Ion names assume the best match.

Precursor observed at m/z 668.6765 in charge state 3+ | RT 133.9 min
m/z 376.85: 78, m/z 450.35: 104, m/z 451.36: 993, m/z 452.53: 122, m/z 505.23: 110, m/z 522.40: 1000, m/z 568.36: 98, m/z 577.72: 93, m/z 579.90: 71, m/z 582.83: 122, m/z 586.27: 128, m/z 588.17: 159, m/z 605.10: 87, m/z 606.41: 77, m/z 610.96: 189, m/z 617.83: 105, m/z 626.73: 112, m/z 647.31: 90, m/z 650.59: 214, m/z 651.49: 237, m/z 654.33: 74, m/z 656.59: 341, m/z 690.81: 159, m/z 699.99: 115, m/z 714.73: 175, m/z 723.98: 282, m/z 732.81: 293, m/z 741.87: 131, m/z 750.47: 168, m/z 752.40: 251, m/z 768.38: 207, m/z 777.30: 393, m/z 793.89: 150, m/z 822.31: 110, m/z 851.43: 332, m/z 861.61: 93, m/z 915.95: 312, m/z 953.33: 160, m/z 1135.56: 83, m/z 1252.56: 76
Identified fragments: 376.85 (y4 2+) | 451.36 (y1) | 452.53 (y1 iso1) | 505.23 (b4) | 522.40 (y2) | 568.36 (b10-H2O 2+) | 577.72 (b10 2+) | 582.83 (y8 2+) | 588.17 (b5-H2O) | 606.41 (b5) | 617.83 (b11-H2O 2+) | 626.73 (b11 2+) | 651.49 (y3) | 656.59 (y9 2+) | 699.99 (y10 2+) | 732.81 (b13-H2O 2+) | 750.47 (y11 2+) | 752.40 (y4) | 768.38 (b14-H2O 2+) | 777.30 (b14 2+) | 793.89 (y12 2+) | 822.31 (b7-H2O) | 851.43 (y5 or y13 2+) | 915.95 (y14 2+) | 953.33 (b8) | 1135.56 (b10-H2O) | 1252.56 (b11)
Top candidate: (ac)-MEDSTSFITVVTEAK(tmtpro) [0.99]
Monoisotopic mass: 2003.0094 Da; Error: -0.8 ppm; Intensity explained: 78%; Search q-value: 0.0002

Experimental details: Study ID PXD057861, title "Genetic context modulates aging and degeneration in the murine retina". Sample organism: Mus musculus. Sample details: material: retina; mixed conditions: nine mouse strains at 4, 12 and 18 months, both sexes, plus pooled carrier channel. Proteins were cut into peptides with trypsin. Peptides were fragmented with CID and the spectra were recorded on Orbitrap Eclipse. Expect fragment mass errors of up to 0.5 m/z.